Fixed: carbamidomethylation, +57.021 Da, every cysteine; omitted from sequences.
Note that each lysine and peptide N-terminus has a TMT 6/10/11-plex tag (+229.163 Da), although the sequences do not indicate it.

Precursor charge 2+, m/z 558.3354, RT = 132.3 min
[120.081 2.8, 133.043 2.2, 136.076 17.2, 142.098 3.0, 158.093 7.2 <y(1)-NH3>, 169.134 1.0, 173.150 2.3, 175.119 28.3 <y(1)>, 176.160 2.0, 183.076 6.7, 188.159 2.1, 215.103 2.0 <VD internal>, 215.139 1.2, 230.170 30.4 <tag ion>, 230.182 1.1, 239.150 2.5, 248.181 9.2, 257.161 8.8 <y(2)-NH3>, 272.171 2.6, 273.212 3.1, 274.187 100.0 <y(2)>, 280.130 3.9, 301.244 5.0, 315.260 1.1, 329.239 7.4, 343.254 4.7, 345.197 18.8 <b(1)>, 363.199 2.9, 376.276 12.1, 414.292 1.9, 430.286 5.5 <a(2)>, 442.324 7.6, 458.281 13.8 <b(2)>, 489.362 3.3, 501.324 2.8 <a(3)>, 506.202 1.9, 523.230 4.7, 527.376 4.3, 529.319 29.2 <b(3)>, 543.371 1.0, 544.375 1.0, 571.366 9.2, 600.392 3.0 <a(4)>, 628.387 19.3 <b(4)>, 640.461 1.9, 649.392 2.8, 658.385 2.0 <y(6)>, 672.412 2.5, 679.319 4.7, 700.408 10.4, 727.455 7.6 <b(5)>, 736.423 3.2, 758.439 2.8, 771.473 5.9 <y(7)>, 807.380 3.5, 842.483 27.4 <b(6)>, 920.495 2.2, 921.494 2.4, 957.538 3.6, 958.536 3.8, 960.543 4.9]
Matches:
* DLAVVDVR	99%
Modifications: only the fixed ones
Molecular formula: C46[13C]4H87N12[15N]O15
Calculated mass: 1114.6549 Da
Error: +1.2 ppm
Share of listed intensity explained: 63%
Bond coverage: 7 of 7
Protein: Nucleolin (NCL, P19338)
Position in protein: 335-342

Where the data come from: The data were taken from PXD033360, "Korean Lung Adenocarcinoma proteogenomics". The material is from Homo sapiens. Recorded for this sample: material: lung tissue; clinical group: never-smoker lung adenocarcinoma without EGFR or ALK alteration; extract: tryptic peptides, high-pH reversed-phase fraction, global proteome; fraction: 8. Digestion was done with trypsin. Fragmentation by HCD; spectra measured on Q Exactive.